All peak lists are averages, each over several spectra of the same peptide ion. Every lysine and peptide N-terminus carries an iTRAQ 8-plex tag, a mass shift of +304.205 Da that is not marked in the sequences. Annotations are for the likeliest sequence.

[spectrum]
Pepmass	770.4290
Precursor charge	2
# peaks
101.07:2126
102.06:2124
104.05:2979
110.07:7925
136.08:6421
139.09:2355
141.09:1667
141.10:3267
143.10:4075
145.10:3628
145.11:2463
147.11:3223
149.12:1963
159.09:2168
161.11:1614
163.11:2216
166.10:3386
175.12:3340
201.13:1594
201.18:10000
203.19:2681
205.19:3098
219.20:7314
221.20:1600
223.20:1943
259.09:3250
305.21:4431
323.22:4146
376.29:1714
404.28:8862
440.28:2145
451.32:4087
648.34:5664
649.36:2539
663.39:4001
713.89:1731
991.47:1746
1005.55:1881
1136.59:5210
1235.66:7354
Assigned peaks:
- y5, 663.39
- y8, 1005.55
- y9, 1136.59
- b1, 404.28
- b3, 649.36
- b8++, 648.34
- a1, 376.29
- immonium M, 104.05
- whole tag, 305.21
Shortlist:
#1 VMNLDRFDLL (0.99)
Modified residues: only the fixed ones
Chemical formula: C62[13C]7H114N17[15N]O19S
Backbone bonds with an ion: 5 of 9
Protein: Catalase-peroxidase (katG, P13029)
Location: 717-726
Organism: Escherichia coli

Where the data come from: Organism(s): Escherichia coli. Fragmentation was done with HCD.